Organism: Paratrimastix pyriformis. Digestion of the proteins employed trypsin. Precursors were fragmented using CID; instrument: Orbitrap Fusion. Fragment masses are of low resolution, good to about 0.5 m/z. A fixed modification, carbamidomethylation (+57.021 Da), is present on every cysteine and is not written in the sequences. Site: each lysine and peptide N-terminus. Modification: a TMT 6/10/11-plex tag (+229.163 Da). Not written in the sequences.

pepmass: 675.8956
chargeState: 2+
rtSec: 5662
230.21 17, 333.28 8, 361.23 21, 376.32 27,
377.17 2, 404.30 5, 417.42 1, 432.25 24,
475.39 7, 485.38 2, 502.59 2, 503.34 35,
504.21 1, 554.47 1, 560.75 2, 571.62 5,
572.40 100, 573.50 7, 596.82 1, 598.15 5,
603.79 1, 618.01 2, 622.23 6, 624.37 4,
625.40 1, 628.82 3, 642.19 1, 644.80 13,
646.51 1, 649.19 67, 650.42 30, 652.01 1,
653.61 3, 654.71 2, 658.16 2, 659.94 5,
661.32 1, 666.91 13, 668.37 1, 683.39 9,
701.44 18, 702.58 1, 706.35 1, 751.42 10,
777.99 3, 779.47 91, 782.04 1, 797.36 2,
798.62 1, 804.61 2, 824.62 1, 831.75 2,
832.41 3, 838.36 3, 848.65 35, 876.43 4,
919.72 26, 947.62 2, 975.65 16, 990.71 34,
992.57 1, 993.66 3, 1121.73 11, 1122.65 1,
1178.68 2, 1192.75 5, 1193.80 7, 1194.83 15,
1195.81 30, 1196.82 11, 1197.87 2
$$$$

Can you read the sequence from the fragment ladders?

For the precursor at m/z 675.8956 in charge state 2+, the neutral mass is 1349.777 Da.

The y ions, taken from the C-terminus, build up from water plus a proton (19.018):
y1 376.32: +357.30 = K(+229.16)
y3 572.40: +196.08 = a gap (could be P + V, in either order)
y4 701.44: +129.04 = E
y5 848.65: +147.21 = F
y6 919.72: +71.07 = A
y7 990.71: +70.99 = A
Last y ion to MH+: 360.07 = M with the terminal +229.16

Take a proton (1.007) as the start and read the b series from the N-terminus:
b1 361.23: +360.22 = M with the terminal +229.16
b2 432.25: +71.02 = A
b3 503.34: +71.09 = A
b4 650.42: +147.08 = F
b5 779.47: +129.05 = E
b6 876.43: +96.96 = P
b7 975.65: +99.22 = V
Taking water and the last b ion from MH+ leaves 357.12 = K(+229.16)

Record: peptide MAAFEPVK, matched; mass 1349.778 Da, calculated.

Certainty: confident, 99%
Assignments: 333.28 a1, 361.23 b1, 376.32 y1, 377.17 y1 isotope, 404.30 a2, 432.25 b2, 485.38 b3-H2O, 503.34 b3, 504.21 b3 isotope, 572.40 y3, 573.50 y3 isotope, 650.42 b4, 666.91 prec-H2O^2+, 683.39 y4-H2O, 701.44 y4, 702.58 y4 isotope, 751.42 a5, 779.47 b5, 848.65 y5, 876.43 b6, 919.72 y6, 947.62 a7, 975.65 b7, 990.71 y7